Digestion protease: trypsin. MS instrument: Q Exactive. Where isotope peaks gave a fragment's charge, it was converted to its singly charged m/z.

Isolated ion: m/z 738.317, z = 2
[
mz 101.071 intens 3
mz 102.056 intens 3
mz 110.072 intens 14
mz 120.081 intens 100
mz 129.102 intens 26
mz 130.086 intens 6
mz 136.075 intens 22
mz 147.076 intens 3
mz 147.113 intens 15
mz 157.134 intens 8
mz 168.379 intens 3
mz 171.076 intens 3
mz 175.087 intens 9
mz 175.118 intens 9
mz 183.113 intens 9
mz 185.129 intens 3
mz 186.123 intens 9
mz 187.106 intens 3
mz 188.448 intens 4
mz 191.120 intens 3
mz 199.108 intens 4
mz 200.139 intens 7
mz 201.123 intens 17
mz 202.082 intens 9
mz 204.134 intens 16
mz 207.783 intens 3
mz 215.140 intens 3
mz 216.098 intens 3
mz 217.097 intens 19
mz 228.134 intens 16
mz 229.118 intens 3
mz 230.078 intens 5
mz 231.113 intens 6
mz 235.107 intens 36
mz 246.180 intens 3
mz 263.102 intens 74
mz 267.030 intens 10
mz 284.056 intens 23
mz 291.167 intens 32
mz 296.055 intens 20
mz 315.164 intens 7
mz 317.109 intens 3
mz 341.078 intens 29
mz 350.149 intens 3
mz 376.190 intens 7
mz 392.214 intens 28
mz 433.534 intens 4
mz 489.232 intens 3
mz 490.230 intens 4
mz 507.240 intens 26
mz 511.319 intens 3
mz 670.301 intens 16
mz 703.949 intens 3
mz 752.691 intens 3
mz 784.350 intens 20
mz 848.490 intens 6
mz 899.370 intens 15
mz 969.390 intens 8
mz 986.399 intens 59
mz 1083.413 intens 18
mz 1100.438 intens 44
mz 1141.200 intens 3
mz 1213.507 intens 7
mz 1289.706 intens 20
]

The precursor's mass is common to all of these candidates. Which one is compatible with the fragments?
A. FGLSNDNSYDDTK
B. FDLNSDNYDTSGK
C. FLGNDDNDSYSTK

Answer: B
The matched b and y ions number 1 for A, 14 for B and 1 for C.

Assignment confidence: firm, 99%
Fragment matches: 120.081 immonium F, 263.102 b2, 986.399 y9, 1100.438 y10, 235.107 a2, 291.167 y3, 392.214 y4, 507.240 y5, 129.102 y1-H2O, 136.075 immonium Y, 784.350 y7, 1083.413 y10-NH3, 201.123 internal DL-CO, 204.134 y2, 228.134 internal LN, 670.301 y6, 147.113 y1, 899.370 y8, 202.082 internal NS, 186.123 y2-H2O, 969.390 b8, 376.190 b3, 200.139 internal LN-CO, 315.164 internal LNS, 130.086 y1-NH3, 230.078 internal DN, 490.230 b4, 229.118 internal DL, 489.232 y5-H2O, 317.109 internal NSD, 187.106 y2-NH3